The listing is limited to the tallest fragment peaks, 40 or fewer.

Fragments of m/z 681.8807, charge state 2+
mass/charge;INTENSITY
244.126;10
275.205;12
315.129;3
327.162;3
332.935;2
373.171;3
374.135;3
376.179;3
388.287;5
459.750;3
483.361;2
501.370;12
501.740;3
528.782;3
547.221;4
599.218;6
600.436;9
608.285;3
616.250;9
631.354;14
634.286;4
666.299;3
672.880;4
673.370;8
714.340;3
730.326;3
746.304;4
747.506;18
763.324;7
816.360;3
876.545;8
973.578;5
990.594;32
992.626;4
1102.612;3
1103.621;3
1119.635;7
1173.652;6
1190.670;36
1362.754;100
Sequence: TAAENEFVLLKK [0.99]
Modifications: none
Mass error: -6.3 ppm
Matched intensity: 87%
Bonds covered: 10 of 11
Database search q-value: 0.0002
Order taken from the database: none
Annotated peaks: 1362.754 = parent, 1190.670 = y10, 990.594 = y8, 747.506 = y6, 631.354 = y11++, 275.205 = y2, 501.370 = y4, 244.126 = b3, 616.250 = b6, 600.436 = y5, 876.545 = y7, 673.370 = parent-NH3++, 763.324 = b7, 1119.635 = y9, 1173.652 = y10-NH3, 599.218 = b6-NH3, 388.287 = y3, 973.578 = y8-NH3, 672.880 = parent-H2O++, 746.304 = b7-NH3, 315.129 = int(AEN), 1103.621 = y9-NH3 isotope, 373.171 = b4, 1102.612 = y9-NH3, 483.361 = y4-H2O

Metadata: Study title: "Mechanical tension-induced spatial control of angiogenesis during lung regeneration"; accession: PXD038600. Sampled organism(s): Mus musculus. The study asks how altered mechanical forces after unilateral pneumonectomy spatially control blood vessel formation during mouse lung regrowth. Extracellular matrix was isolated from proximal and peripheral lung regions of sham-operated and pneumonectomy-treated mice (three each) and profiled by proteomics. Experimental condition: strain: C57BL/6; material: lung; extract: extracellular matrix. Enzymatic digestion was performed using trypsin. The measurements were made on Q Exactive HF.